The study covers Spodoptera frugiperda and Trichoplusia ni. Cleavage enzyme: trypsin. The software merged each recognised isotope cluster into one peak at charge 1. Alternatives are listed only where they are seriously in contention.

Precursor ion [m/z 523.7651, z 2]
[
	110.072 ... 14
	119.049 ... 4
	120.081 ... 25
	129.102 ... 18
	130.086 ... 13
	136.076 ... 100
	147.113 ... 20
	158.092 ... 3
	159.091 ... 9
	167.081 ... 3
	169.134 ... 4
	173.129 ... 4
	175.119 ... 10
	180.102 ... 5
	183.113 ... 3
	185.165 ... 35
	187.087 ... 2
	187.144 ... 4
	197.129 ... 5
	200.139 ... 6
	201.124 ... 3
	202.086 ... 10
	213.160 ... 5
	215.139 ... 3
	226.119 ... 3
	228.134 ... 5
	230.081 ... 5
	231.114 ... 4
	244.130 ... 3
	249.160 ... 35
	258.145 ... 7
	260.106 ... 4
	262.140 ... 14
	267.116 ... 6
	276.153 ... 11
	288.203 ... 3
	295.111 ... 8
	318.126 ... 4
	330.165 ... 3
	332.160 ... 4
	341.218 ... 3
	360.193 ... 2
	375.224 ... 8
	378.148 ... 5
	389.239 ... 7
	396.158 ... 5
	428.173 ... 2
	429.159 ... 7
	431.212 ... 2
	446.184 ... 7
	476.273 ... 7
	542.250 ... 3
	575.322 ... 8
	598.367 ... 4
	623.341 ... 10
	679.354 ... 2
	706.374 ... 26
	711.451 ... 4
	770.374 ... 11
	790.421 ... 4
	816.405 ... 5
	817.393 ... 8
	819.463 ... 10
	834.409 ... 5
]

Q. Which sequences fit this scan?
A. YLM(ox)FTLDK
Conf.: confident

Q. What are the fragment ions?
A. imm(Y) (136.076), a2 (249.160), y6-CH4SO (706.374), imm(F) (120.081), y1 (147.113), y1-H2O (129.102), y2 (262.140), y1-NH3 (130.086), y6 (770.374), y5 (623.341), y7-CH4SO (819.463), y3 (375.224), int M(ox)F (295.111), y4 (476.273), int M(ox)F-CO (267.116), int TL-H2O (197.129), int M(ox)FT-H2O (378.148), int M(ox)FT (396.158), int TL-CO (187.144), int TL (215.139), int TLD (330.165), y2-H2O (244.130), b3-CH4SO (360.193)

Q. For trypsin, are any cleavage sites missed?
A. No site was missed.

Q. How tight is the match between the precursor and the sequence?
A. Calculated m/z: 523.7650; error: +0.2 ppm.

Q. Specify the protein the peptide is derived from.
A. Rho GTPase-activating protein 1 (LOC118262144, A0A9R0CTV1, Spodoptera frugiperda), residues 149 to 156; the same sequence is also encoded elsewhere (other genes: 2).

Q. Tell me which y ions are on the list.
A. y1, y2, y3, y4, y5 and y6.